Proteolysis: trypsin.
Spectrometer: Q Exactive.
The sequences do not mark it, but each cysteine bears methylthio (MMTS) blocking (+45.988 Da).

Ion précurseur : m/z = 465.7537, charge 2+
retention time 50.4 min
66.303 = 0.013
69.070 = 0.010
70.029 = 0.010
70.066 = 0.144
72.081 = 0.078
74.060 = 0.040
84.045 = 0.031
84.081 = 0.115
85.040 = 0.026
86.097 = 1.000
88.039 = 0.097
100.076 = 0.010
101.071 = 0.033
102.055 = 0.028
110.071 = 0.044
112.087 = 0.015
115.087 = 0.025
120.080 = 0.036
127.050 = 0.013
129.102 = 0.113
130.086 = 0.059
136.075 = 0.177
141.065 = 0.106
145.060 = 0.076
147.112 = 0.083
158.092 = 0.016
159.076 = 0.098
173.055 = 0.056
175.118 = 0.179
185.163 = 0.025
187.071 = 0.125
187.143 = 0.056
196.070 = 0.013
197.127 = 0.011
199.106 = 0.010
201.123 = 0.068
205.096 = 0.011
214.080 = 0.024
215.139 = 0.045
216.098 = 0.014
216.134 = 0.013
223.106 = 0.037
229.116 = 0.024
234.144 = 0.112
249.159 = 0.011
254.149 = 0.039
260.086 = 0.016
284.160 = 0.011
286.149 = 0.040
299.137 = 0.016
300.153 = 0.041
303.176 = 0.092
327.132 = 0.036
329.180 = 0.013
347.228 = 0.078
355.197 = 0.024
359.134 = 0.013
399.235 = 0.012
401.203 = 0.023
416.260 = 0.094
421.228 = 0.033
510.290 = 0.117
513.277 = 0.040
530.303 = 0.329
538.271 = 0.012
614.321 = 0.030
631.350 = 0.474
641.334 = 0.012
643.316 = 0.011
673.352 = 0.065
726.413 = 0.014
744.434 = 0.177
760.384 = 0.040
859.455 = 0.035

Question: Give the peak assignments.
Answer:
  175.118 y1+ +R
  303.176 y2+ +Q
  416.260 y3+ +L
  530.303 y4+ +N
  631.350 y5+ +T
  744.434 y6+ +L
  859.455 y7+ +D
  187.071 b2+ +AD
  300.153 b3+ +L
  401.203 b4+ +T
  158.092 y1-NH3+
  286.149 y2-NH3+
  399.235 y3-NH3+
  513.277 y4-NH3+
  614.321 y5-NH3+
  421.228 y7-H2O++
  159.076 a2+
  187.143 internal-LT-CO
  197.127 internal-LT-H2O
  201.123 internal-DL-CO
  215.139 internal-LT
  216.098 internal-TN
  229.116 internal-DL
  329.180 internal-LTN
  74.060 Imm-T
  84.045 Imm-Q-NH3
  86.097 Imm-L/I
  88.039 Imm-D
  101.071 Imm-Q
  112.087 Imm-R-NH3

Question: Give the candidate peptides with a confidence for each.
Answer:
1. ADLTNLQR	99%
Probably mixed in: DGSYYLSK [z=2] - y1+ 147.112, b2+ 173.055, y2+ 234.144, b3+ 260.086, y3+ 347.228, y4+ 510.290, y5+ 673.352, y6+ 760.384